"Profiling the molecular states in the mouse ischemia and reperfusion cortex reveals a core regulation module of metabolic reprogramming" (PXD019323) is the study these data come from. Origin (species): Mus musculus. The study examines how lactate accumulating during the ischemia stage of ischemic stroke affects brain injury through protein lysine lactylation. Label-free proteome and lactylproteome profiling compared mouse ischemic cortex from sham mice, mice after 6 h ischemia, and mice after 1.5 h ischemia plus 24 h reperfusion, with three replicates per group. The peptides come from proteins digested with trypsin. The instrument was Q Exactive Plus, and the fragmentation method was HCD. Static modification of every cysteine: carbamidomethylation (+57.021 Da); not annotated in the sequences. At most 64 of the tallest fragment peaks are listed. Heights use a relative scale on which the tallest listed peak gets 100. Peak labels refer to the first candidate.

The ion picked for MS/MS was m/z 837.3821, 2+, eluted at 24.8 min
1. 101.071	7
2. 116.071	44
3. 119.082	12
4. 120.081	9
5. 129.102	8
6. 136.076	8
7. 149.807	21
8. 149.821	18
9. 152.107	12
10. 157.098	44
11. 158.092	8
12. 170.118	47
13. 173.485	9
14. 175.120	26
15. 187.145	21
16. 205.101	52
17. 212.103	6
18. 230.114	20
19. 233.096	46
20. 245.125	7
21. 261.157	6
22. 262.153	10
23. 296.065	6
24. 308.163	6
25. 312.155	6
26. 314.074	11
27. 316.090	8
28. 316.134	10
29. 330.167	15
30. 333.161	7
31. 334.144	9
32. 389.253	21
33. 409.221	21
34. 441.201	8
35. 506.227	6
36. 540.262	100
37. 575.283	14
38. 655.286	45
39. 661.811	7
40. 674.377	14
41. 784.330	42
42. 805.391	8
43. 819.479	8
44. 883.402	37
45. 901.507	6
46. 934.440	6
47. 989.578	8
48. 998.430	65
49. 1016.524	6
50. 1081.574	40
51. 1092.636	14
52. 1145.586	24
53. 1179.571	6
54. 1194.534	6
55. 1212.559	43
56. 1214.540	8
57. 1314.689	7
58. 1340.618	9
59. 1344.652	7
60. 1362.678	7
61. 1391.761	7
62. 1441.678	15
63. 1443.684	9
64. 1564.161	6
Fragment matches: 101.071 = imm. Q, 120.081 = imm. F, 158.092 = y1-NH3, 175.120 = y1, 205.101 = a2, 212.103 = TQ-H2O internal, 230.114 = TQ internal, 233.096 = b2, 245.125 = y2-NH3, 262.153 = y2, 316.134 = b3-H2O, 330.167 = K[+86.0368]D internal, 334.144 = b3, 409.221 = y3, 540.262 = y4, 655.286 = y5, 661.811 = y10-H2O²⁺, 784.330 = y6, 883.402 = y7, 998.430 = y8, 1212.559 = y9, 1340.618 = y10, 1441.678 = y11
Ranking:
  TMTQK[+86.0368]DVEDMFSR: high
PTMs: hydroxyisobutyrylation on K5; Matched intensity: 53%; Backbone bonds with an ion: 11 of 12; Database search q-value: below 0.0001; From protein: ELAV-like protein 1 (Elavl1, P70372); Protein positions: 116-128; Protein's organism: Mus musculus